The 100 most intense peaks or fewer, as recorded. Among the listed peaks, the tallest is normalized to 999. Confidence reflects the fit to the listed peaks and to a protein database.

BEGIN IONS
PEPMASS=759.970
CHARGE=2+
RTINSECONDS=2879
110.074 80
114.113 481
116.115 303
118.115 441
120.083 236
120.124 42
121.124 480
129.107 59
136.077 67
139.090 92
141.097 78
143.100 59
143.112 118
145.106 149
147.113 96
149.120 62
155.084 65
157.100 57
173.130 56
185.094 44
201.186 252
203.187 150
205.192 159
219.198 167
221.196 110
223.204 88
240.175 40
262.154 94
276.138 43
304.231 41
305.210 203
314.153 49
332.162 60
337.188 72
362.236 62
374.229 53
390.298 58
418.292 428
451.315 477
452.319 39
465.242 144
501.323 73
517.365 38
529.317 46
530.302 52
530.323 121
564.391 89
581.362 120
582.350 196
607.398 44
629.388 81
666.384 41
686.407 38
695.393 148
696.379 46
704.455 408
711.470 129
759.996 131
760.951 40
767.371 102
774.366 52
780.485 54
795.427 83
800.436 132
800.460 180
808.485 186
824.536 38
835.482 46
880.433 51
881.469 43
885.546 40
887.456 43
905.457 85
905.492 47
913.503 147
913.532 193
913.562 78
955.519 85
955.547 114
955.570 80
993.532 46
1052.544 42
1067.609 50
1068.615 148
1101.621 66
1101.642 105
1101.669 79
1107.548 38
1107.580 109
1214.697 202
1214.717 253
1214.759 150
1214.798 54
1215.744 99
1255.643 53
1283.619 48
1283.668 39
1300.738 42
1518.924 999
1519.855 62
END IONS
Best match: [iTRAQ8plex]-LYNLFLK[iTRAQ8plex]
Estimated probability: 99%
Modified residues: an iTRAQ 8-plex tag on the N-terminus and an iTRAQ 8-plex tag on K7
Elemental formula: C60[13C]14H119N15[15N]2O16
Backbone bonds with an ion: 6 of 6
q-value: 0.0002
Order not fixed by the main ion series: none
Interpreted peaks:
- 114.113: tag reporter
- 116.115: tag reporter
- 118.115: tag reporter
- 136.077: Y immonium
- 305.210: tag ion
- 390.298: a1
- 418.292: b1
- 451.315: y1
- 452.319: y1 isotope
- 564.391: y2
- 581.362: b2
- 695.393: b3
- 711.470: y3
- 780.485: a4
- 808.485: b4
- 824.536: y4
- 955.547: b5
- 1068.615: b6
- 1101.669: y6

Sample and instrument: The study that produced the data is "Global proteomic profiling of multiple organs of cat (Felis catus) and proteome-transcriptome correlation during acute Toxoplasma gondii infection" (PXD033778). Sample source (organism): Felis catus. Experimental condition: time: 7 days post-infection. Proteins were proteolysed with trypsin. Measurements were performed with TripleTOF 5600 as the instrument.